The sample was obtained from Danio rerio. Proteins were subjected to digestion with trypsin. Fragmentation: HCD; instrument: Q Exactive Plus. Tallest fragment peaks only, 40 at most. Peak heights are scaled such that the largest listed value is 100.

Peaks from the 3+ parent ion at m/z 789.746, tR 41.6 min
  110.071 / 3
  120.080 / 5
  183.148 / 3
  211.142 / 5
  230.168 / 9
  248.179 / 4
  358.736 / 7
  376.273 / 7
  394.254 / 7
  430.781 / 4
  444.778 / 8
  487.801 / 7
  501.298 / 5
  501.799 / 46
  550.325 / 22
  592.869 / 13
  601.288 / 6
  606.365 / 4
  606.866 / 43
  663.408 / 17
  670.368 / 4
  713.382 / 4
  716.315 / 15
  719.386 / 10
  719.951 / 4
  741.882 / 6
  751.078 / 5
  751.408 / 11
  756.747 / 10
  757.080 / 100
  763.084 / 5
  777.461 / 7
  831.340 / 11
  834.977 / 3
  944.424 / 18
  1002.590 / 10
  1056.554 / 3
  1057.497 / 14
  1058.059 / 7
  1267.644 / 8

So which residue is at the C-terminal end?
L/I (leucine or isoleucine).

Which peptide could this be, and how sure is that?
- [+229.1629]-K[+229.1629]EATNPLILDDS[+79.9663]RDEL (prob. 99%)

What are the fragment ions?
183.148  internal PL-CO
211.142  internal PL
230.168  cleaved tag
358.736  b2^2+
394.254  b3^2+
444.778  b4^2+
501.799  b5^2+
550.325  b6^2+
601.288  y5-H3PO4
606.866  b7^2+
663.408  b8^2+
716.315  y6-H3PO4
719.951  b9^2+
757.080  p-H3PO4^3+
777.461  b10^2+
831.340  y7-H3PO4
834.977  b11^2+
944.424  y8-H3PO4
1002.590  b5
1267.644  y11-H3PO4

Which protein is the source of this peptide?
Protein disulfide-isomerase (pdia7, Q6NXB9), residues 473 to 488.